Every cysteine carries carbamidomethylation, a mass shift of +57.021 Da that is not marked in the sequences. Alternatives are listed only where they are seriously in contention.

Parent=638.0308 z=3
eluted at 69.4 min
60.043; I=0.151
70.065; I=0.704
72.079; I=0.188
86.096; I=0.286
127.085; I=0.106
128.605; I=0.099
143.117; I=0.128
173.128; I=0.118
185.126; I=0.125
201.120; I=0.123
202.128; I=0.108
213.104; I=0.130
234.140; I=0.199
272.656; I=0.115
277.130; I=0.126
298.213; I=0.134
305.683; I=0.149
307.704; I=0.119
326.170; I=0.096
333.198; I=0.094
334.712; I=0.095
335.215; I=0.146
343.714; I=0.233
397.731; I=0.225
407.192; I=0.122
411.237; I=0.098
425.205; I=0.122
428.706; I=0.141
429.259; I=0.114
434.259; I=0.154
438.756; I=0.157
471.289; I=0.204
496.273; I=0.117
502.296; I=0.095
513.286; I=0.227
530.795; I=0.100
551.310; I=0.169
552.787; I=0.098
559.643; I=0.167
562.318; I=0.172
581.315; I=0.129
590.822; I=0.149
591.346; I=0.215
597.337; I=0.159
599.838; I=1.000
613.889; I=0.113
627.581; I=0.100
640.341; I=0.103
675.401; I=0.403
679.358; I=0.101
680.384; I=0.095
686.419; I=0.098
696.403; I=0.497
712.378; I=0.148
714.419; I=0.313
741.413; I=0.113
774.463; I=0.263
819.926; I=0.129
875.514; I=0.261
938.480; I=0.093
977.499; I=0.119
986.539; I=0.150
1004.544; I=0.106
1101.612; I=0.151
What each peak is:
| m/z | ion |
|---|---|
| 234.140 | y(2) +SK |
| 434.259 | y(4) +TV |
| 562.318 | y(5) +Q |
| 675.401 | y(6) +L |
| 774.463 | y(7) +V |
| 875.514 | y(8) +T |
| 1004.544 | y(9) +E |
| 1101.612 | y(10) +P |
| 551.310 | y(10)^2+ |
| 599.838 | y(11)^2+ +P |
| 201.120 | b(2) +VT |
| 471.289 | b(4) +VK[Carbamyl] |
| 714.419 | b(7) +GSV |
| 272.656 | y(5)-H2O^2+ |
| 429.259 | y(8)-H2O^2+ |
| 986.539 | y(9)-H2O |
| 590.822 | y(11)-H2O^2+ |
| 597.337 | b(6)-H2O |
| 696.403 | b(7)-H2O |
| 397.731 | b(8)-NH3^2+ |
| 173.128 | a(2) |
| 686.419 | a(7) |
| 425.205 | internal PPET |
| 60.043 | imm(S) |
| 70.065 | imm(P) |
| 72.079 | imm(V) |
| 86.096 | imm(L/I) |
ID: VTVK[Carbamyl]GSVPPETVLQTVSK (prob. 85%)
Formula: C84H146N22O28 | Monoisotopic mass: 1911.0677 Da | Mass error: +1.5 ppm | Explained intensity: 59% | Bonds covered: 11 of 17 | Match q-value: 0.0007 | Source protein: Copper transport protein ATOX1 (L484_018316, W9QGD7) | Location: 42-59 | Precursor neutral mass: 1911.071 Da

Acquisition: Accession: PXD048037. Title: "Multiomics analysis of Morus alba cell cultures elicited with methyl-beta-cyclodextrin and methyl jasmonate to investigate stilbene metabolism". Species of origin: Morus alba. Experimental condition: material: suspension culture cells; extract: total protein, phenol extraction, tryptic digest. The proteins had been digested by trypsin. MS2 spectra: CID, acquired on 6550 iFunnel Q-TOF LC/MS.